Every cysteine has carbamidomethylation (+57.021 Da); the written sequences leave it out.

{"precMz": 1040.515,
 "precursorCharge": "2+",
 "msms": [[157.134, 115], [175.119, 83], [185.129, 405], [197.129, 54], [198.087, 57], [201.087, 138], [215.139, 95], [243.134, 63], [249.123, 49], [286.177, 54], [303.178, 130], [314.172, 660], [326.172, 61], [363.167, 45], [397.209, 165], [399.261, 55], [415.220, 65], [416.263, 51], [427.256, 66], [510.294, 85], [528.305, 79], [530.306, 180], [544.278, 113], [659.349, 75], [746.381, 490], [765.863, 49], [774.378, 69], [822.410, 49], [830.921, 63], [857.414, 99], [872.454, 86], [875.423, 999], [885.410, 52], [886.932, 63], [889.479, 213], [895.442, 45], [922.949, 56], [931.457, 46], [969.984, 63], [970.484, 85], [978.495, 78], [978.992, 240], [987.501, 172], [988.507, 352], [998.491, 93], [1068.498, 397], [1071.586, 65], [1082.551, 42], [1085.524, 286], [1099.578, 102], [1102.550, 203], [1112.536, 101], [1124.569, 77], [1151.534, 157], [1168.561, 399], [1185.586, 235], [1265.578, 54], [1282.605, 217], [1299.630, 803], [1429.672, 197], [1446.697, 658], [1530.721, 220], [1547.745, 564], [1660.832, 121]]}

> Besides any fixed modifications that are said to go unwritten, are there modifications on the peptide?
Yes, modified as follows: acetylation on the N-terminus and oxidation on M8.

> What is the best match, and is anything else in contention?
* (ac)-IAELTFNM(ox)NLESENLGAR	probable

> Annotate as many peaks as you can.
y(8) (875.423) | y(12)-CH4SO (1299.630) | internal AEL (314.172) | y(13)-CH4SO (1446.697) | y(14)-CH4SO (1547.745) | y(7) (746.381) | y(9) (988.507) | y(10)-NH3 (1085.524) | y(11)-CH4SO (1185.586) | y(10) (1102.550) | y(5) (530.306) | y(3) (303.178) | y(15)-CH4SO (1660.832) | y(8)-H2O (857.414) | y(1) (175.119) | y(6) (659.349) | internal AELT (415.220) | y(4) (416.263) | internal TFN (363.167)

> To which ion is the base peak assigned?
m/z 875.423 is identified as y(8), representing the last 8 residues (ESENLGAR), charge 1+.

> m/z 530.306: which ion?
m/z 530.306 is identified as y(5), representing the last 5 residues (NLGAR), charge 1+.

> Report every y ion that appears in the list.
y1, y3, y4, y5, y6, y7, y8, y9 and y10.